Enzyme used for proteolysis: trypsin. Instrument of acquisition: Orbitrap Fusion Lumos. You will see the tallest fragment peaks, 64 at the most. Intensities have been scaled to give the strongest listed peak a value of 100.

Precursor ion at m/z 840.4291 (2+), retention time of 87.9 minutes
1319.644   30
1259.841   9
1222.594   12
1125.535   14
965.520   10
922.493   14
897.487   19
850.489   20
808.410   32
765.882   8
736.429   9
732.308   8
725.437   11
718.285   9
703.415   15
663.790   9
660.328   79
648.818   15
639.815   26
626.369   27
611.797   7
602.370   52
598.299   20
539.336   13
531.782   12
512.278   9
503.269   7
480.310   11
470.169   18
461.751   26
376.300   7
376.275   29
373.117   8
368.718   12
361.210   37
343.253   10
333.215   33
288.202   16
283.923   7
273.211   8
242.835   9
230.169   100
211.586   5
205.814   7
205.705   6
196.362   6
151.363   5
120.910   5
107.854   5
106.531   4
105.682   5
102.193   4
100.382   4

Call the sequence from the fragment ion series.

With m/z 840.4291 and charge 2+, the precursor has a neutral mass of 1678.844 Da.

Starting from water plus a proton (19.018), the y series reads from the C-terminus:
y1 376.275: +357.257 = K(+229.16)
y3 602.370: +226.095 = a gap consistent with E + P
y4 703.415: +101.045 = T
y5 850.489: +147.074 = F
y6 965.520: +115.031 = D
y7 1125.535: +160.015 = C(+57.02)
y8 1222.594: +97.059 = P
y9 1319.644: +97.050 = P
From the last y ion to the whole peptide (MH+): 360.21 = M with the terminal +229.16

Sequence with mass gaps: [TMT6plex]-MPPC[Carbamidomethyl]DFT[226.095 Da]K[TMT6plex].

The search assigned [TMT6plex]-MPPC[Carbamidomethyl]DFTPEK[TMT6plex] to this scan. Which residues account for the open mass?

The gap of 226.095 is PE, calculated 226.095.
Its calculated mass is 1678.846 Da, and the precursor gives 1678.844.

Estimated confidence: secure
Peak assignments: 230.169 whole tag, 333.215 a1, 361.210 b1, 373.117 internal-PC[Carbamidomethyl]D, 376.275 y1, 470.169 internal-PPC[Carbamidomethyl]D, 602.370 y3, 611.797 y8 2+, 660.328 y9 2+, 703.415 y4, 718.285 internal-PPC[Carbamidomethyl]DFT, 850.489 y5, 965.520 y6, 1125.535 y7, 1222.594 y8, 1319.644 y9